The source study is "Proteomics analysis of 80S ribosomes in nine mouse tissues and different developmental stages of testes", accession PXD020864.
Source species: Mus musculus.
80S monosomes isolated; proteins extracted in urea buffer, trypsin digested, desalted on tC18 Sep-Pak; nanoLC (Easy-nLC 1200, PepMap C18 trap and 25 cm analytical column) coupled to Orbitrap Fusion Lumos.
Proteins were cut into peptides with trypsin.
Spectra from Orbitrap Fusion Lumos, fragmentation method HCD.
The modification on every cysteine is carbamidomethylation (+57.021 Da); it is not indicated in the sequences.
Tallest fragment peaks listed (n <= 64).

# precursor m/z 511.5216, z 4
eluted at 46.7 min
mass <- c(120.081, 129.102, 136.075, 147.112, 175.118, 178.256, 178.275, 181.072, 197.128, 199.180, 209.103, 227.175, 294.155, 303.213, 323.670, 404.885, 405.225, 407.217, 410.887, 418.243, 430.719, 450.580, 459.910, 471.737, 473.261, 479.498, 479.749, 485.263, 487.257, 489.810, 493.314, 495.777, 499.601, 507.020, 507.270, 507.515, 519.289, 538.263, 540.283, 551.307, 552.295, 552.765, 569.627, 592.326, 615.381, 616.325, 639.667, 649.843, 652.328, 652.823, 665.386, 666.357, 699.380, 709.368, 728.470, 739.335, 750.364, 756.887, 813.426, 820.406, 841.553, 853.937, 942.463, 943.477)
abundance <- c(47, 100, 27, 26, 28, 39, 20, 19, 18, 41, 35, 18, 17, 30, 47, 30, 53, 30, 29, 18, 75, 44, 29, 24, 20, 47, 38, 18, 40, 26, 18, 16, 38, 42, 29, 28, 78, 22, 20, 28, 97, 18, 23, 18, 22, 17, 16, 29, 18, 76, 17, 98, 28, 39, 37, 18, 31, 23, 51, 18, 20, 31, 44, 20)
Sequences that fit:
* HAKPPDVDLKEFFTDRK | 99%
Formula: C93H143N25O27 | Monoisotopic mass: 2042.0585 Da | Backbone bonds with an ion: 14 of 16 | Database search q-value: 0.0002 | Organism: Mus musculus | Neutral mass: 2042.057 Da | Residues the ladder does not order: H1-A2
Peak annotations: 120.08 [imm. F], 129.10 [y1-H2O], 147.11 [y1], 209.10 [b2], 303.21 [y2], 323.67 [b6 2+], 407.22 [y6 2+], 410.89 [b11 3+], 418.24 [y3], 430.72 [b8 2+], 459.91 [b12 3+], 471.74 [y7 2+], 487.26 [b9 2+], 507.02 [precursor-H2O 4+], 507.27 [precursor-NH3 4+], 519.29 [y4], 551.31 [b10 2+], 569.63 [y14 3+], 592.33 [y9 2+], 649.84 [y10 2+], 666.36 [y5], 699.38 [y11 2+], 756.89 [y12 2+], 813.43 [y6], 853.94 [y14 2+], 942.46 [y7]